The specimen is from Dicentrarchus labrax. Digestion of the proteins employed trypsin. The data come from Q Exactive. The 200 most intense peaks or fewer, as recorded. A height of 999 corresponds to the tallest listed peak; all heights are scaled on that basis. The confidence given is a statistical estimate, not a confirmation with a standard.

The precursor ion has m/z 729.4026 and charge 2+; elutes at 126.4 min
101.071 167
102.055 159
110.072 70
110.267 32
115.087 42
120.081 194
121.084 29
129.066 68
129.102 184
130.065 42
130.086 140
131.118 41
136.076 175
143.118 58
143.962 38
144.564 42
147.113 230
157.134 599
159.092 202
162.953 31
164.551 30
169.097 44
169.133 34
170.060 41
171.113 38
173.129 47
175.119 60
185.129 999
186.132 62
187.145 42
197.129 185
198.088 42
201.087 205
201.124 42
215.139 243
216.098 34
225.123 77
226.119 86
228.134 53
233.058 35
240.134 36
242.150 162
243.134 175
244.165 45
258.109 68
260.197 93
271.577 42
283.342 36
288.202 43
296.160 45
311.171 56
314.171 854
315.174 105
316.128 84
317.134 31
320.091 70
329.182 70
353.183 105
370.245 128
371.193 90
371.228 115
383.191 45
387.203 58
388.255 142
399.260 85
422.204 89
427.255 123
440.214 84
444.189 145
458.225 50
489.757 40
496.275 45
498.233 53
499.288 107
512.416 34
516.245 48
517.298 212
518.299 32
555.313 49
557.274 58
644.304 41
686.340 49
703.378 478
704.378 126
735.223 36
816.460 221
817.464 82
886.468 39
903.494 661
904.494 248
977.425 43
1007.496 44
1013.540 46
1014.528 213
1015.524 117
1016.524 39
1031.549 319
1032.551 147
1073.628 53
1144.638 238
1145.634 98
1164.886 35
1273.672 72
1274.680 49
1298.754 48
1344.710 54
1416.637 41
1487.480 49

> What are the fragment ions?
185.129 is b2; 314.171 is b3; 903.494 is y7; 157.134 is a2; 703.378 is y5; 1031.549 is y8; 904.494 is y7 13C; 215.139 is int(EL-CO); 1144.638 is y9; 147.113 is y1; 816.460 is y6; 1014.528 is y8-NH3; 517.298 is y4; 201.087 is int(AE); 159.092 is W immonium; 129.102 is y1-H2O; 243.134 is int(EL); 101.071 is Q immonium; 242.150 is int(LQ); 102.055 is E immonium; 1032.551 is y8 13C; 444.189 is int(WEQ); 388.255 is y3; 130.086 is y1-NH3; 370.245 is y3-H2O; 704.378 is y5 13C; 427.255 is b4; 1015.524 is y8-NH3 13C; 371.228 is y3-NH3; 499.288 is y4-H2O; 315.174 is b3 13C; 353.183 is int(ELQ-H2O); 1145.634 is y9 13C; 260.197 is y2; 371.193 is int(ELQ); 399.260 is a4; 316.128 is int(WE); 817.464 is y6 13C; 225.123 is int(EL-H2O); 1273.672 is y10; 329.182 is int(LQS); 258.109 is int(EQ); 186.132 is b2 13C; 387.203 is int(SLW); 557.274 is int(LWEQ); 311.171 is int(LQS-H2O); 1344.710 is y11; 458.225 is int(ELQS); 555.313 is b5; 1274.680 is y10 13C; 516.245 is int(SLWE); 173.129 is int(SL-CO); 1013.540 is y8-H2O; 296.160 is b3-H2O; 198.088 is int(QS-H2O); 201.124 is int(SL); 886.468 is y7-NH3; 1016.524 is y8-NH3 13C2; 216.098 is int(QS); 518.299 is y4 13C; 317.134 is int(WE) 13C

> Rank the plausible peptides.
LAELQSLWEQIK
Reliability: 0.99

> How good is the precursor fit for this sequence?
-1.3 ppm, based on a calculated m/z of 729.4036.